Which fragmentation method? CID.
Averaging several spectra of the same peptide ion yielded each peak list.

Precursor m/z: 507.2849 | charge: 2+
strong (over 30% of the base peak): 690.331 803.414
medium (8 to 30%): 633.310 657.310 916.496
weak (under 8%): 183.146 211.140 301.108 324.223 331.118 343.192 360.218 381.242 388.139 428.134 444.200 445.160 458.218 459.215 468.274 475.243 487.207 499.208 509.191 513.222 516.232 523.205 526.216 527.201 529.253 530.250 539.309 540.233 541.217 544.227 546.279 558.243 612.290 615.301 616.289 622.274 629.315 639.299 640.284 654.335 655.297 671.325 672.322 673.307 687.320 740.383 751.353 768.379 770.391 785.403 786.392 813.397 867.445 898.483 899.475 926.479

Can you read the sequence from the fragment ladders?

A precursor at m/z 507.2849 with charge 2+ means a neutral mass of 1012.555 Da.

Take water plus a proton (19.018) as the start and read the y series from the C-terminus:
y ion 360.218: +341.200 = unidentified residues
y ion 475.243: +115.025 = D
y ion 546.279: +71.036 = A
y ion 633.310: +87.031 = S
y ion 690.331: +57.021 = G
y ion 803.414: +113.083 = L/I
y ion 916.496: +113.082 = L/I
Delta (MH+ - last y): 97.07 = P

b ladder (N-terminus first), start = proton (1.007):
b2 211.140: +210.133 = a mass that would fit L/I + P
b3 324.223: +113.083 = L/I
b4 381.242: +57.019 = G
b5 468.274: +87.032 = S
b6 539.309: +71.035 = A
b7 654.335: +115.026 = D
b8 768.379: +114.044 = N
b9 867.445: +99.066 = V
Whole peptide (MH+, less water) minus the last b ion: 128.11 = K

The peptide comes out as PILGSADNVK, calculated mass 1012.555 Da. Telling L from I takes more than these masses.

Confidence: 0.99
Fragment matches:
a2 183.146
b2 211.140
int(ADN) 301.108
b3 324.223
int(GSAD) 331.118
y3-NH3 343.192
y3 360.218
b4 381.242
int(SADN) 388.139
y4-NH3 458.218
b5 468.274
y4 475.243
y5-NH3 529.253
b6 539.309
y5 546.279
y6-H2O 615.301
y6-NH3 616.289
y6 633.310
b7 654.335
y7-H2O 672.322
y7-NH3 673.307
y7 690.331
a8 740.383
b8-NH3 751.353
b8 768.379
y8-H2O 785.403
y8-NH3 786.392
y8 803.414
b9 867.445
y9-H2O 898.483
y9-NH3 899.475
y9 916.496